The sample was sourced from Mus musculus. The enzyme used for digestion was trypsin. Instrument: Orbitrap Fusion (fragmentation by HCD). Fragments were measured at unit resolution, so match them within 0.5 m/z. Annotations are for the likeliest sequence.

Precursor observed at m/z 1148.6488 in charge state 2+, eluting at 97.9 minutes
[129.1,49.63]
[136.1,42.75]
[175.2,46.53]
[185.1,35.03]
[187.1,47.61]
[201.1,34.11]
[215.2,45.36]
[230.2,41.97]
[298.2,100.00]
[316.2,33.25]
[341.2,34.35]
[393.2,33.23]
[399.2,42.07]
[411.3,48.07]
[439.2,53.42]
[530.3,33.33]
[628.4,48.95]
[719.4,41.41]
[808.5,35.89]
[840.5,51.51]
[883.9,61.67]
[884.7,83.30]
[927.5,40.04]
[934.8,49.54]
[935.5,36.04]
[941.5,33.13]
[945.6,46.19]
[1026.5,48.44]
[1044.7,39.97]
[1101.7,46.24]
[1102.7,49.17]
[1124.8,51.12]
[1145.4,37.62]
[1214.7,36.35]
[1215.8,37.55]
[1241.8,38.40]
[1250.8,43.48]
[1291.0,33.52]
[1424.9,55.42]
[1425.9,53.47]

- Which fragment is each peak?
  y1 +R (175.2); y6 (719.4); y8 +LL (945.6); y9 +V (1044.7); y10 +G (1101.7); y11 +I (1214.7); y13 +PI (1424.9); y18 2+ (934.8); b2 +IT (215.2); b3 +T (316.2); b5 +IT (530.3); b3-H2O (298.2); b4-H2O (411.3); a2 (187.1); y13 isotope (1425.9)

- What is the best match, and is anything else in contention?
  ITTITPGSTPIIGVLLSTQNNR - 0.99

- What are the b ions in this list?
  b2, b3 and b5.

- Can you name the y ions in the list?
  y1, y6, y8, y9, y10, y11, y13 and y18.

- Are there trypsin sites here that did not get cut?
  None.

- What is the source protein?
  E3 ubiquitin-protein ligase RNF169 (Rnf169, E9Q7F2), residues 302 to 323.